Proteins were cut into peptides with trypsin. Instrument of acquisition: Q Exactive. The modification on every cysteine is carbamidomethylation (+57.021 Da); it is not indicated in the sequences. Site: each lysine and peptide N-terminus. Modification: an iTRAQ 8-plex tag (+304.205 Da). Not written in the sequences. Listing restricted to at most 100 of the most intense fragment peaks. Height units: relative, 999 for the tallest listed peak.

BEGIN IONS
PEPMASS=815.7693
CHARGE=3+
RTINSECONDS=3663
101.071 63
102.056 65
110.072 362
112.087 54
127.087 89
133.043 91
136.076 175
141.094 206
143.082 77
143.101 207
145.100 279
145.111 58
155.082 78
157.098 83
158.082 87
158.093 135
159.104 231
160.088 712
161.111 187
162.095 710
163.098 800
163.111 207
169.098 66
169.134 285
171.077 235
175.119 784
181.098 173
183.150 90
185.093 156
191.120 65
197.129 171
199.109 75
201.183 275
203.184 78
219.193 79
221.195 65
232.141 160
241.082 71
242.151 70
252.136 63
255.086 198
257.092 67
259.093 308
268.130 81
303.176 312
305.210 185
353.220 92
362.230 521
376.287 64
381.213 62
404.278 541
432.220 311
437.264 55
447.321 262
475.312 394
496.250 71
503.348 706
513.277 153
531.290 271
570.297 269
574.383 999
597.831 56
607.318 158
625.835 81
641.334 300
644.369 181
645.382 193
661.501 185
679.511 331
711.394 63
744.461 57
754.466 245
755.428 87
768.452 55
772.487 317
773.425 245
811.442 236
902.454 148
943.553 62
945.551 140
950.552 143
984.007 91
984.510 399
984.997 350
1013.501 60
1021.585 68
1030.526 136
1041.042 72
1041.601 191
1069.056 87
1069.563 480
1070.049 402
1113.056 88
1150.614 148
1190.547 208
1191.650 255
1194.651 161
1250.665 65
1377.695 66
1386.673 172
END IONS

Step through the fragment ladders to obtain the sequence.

Given a precursor m/z of 815.7693 and a charge of 3+, the neutral mass equals 2444.286 Da.

y ladder from the C-terminus, baseline water + proton = 19.018:
y1 175.119: +156.101 = R
y2 232.141: +57.022 = G
y3 303.176: +71.035 = A
y4 432.220: +129.044 = E
y5 531.290: +99.070 = V
y6 644.369: +113.079 = L/I
y7 773.425: +129.056 = a mass that would fit E
y8 902.454: +129.029 = E
y9 1030.526: +128.072 = Q
y10 1190.547: +160.021 = C(+57.02)
y12 1386.673: +196.126 = a gap (could be P + V, in either order)
How far from the last y ion to MH+? 1058.62 = a gap that this step does not resolve

b ladder (N-terminus first), start = proton (1.007):
b1 404.278: +403.271 = V with the terminal +304.21
b2 503.348: +99.070 = V
b3 574.383: +71.035 = A
b5 772.487: +198.104 = a gap (could be P + T, in either order)

From b 772.487, y 1386.673 and the neutral mass: 287.14 = a gap (could be M + R, or T + W, in either order)

So far the sequence reads VVA[198.104][287.14][196.126]CQE[129.056]LVEAGR, with masses in place of the unread parts. L stands for leucine or isoleucine, which have the same mass.

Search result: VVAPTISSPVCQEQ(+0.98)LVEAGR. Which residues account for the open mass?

PT weighs 198.100, for the gap of 198.104.
ISS weighs 287.148, for the gap of 287.14.
PV weighs 196.121, for the gap of 196.126.
Q(+0.98) weighs 129.043, for the gap of 129.056.
Calculated mass 2444.289 Da; observed 2444.286 Da.

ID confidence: secure, 99%
Assigned peaks: 175.119 y1, 232.141 y2, 303.176 y3, 432.220 y4, 531.290 y5, 644.369 y6, 773.425 y7, 902.454 y8, 1030.526 y9, 1190.547 y10, 1386.673 y12, 404.278 b1, 503.348 b2, 574.383 b3, 772.487 b5, 158.093 y1-NH3, 513.277 y5-H2O, 1013.501 y9-NH3, 754.466 b5-H2O, 376.287 a1, 101.071 Q immonium, 102.056 E immonium, 112.087 R-NH3 immonium, 133.043 C(cam) immonium